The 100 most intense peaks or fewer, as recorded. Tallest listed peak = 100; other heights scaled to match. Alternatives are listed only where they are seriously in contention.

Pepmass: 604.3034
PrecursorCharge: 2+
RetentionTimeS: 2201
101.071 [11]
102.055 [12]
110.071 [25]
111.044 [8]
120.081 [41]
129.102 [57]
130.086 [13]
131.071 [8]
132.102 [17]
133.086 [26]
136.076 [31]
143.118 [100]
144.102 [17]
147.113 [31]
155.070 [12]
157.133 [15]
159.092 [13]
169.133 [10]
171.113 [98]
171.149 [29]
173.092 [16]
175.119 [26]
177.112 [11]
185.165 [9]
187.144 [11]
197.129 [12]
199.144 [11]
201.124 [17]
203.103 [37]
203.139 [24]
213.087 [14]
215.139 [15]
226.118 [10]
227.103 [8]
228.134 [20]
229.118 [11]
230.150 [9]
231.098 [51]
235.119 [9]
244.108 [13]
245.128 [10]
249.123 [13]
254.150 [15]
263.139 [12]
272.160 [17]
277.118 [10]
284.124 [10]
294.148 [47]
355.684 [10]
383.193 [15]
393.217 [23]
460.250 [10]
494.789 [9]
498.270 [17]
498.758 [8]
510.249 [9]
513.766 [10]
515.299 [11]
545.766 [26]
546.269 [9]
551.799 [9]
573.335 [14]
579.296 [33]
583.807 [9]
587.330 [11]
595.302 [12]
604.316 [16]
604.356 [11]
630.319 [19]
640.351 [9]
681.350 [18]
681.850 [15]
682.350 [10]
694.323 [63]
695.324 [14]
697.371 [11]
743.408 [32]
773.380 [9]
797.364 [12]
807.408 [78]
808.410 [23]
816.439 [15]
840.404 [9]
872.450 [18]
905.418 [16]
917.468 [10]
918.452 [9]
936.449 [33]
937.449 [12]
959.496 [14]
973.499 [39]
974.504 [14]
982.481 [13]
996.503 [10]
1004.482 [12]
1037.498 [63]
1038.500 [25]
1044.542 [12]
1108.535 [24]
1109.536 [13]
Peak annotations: 147.11: y(1) | 294.15: y(2) | 393.22: y(3) | 579.30: y(4) | 694.32: y(5) | 807.41: y(6) | 936.45: y(7) | 1037.50: y(8) | 1108.54: y(9) | 171.11: b(2) | 272.16: b(3) | 129.10: y(1)-H2O | 130.09: y(1)-NH3 | 230.15: y(2)-CH4SO | 515.30: y(4)-CH4SO | 743.41: y(6)-CH4SO | 872.45: y(7)-CH4SO | 973.50: y(8)-CH4SO | 510.25: y(8)-H2O++ | 1044.54: y(9)-CH4SO | 545.77: y(9)-H2O++ | 254.15: b(3)-H2O | 383.19: b(4)-H2O | 143.12: a(2) | 595.30: precursor-H2O++ | 102.06: Imm-E | 159.09: Imm-W | 546.27: y(9)-H2O++ M+1 | 695.32: y(5) M+1 | 808.41: y(6) M+1 | 937.45: y(7) M+1 | 974.50: y(8)-CH4SO M+1 | 1038.50: y(8) M+1 | 1109.54: y(9) M+1
Potential peptides:
1. VATEIDWVM[Oxidation]K | very high
Modifications: oxidation on M9
Error: -2.7 ppm
Intensity explained: 51%
Bond coverage: 9 of 9
Precursor neutral mass: 1206.592 Da
Residues whose order the peaks leave open: none

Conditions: Proteolysis: trypsin. These are HCD spectra acquired on Orbitrap Exploris 480.